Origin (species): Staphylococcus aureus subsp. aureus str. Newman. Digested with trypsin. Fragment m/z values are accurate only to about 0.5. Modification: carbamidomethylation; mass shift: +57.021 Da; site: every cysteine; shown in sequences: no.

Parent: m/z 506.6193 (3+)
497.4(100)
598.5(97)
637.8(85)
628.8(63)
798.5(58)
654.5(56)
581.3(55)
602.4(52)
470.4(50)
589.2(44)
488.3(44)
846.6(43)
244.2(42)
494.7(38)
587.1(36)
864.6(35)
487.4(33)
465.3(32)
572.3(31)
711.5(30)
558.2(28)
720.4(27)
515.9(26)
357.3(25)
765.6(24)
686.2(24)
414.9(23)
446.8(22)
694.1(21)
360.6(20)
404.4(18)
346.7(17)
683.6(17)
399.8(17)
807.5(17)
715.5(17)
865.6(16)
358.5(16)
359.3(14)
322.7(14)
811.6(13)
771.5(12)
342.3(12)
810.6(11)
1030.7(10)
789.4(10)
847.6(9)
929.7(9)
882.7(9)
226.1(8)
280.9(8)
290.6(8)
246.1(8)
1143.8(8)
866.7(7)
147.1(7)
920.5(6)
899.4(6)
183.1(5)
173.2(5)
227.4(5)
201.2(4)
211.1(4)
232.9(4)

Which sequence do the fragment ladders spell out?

Taking the precursor at m/z 506.6193 with its charge of 3+, we get a neutral mass of 1516.836 Da.

y series | from C-terminus | start H2O + H+ (19.018):
y1 147.1: +128.1 = K/Q
y2 244.2: +97.1 = P
y3 357.3: +113.1 = L/I
y4 470.4: +113.1 = L/I
y5 598.5: +128.1 = K/Q
y6 711.5: +113.0 = L/I
y7 798.5: +87.0 = S
y(n) 1143.8: +345.3 = residues left unassigned
Going from the last y ion to the whole peptide (MH+): 374.0 = residues left unassigned

b series, reading in from the N-terminus, initial value a proton (1.007):
b(n) 589.2: +588.2 = residues left unassigned
b(n) 720.4: +131.2 = M
b(n) 807.5: +87.1 = S
b(n) 920.5: +113.0 = L/I

The complement of y 1143.8 lies 214.1 from b 589.2: perhaps D + V, or L/I + T (order unknown)

So far the sequence reads [374.0 Da][214.1 Da]MSL(K/Q)LLP(K/Q), with masses in place of the unread parts. Each L may be isoleucine.

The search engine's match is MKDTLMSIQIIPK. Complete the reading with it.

374.0: MKD, 374.162 by calculation
214.1: TL, 214.132 by calculation
Whole peptide: calculated 1516.836 Da, measured 1516.836.

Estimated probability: 99%
Fragment matches: 147.1 y1; 226.1 y2-H2O; 244.2 y2; 357.3 y3; 360.6 b6++; 399.8 y7++; 404.4 b7++; 465.3 y8++; 470.4 y4; 515.9 b9-H2O++; 581.3 b10++; 589.2 b5; 598.5 y5; 637.8 b11++; 686.2 b12++; 694.1 y12++; 711.5 y6; 720.4 b6; 789.4 b7-H2O; 798.5 y7; 807.5 b7; 920.5 b8; 1143.8 y10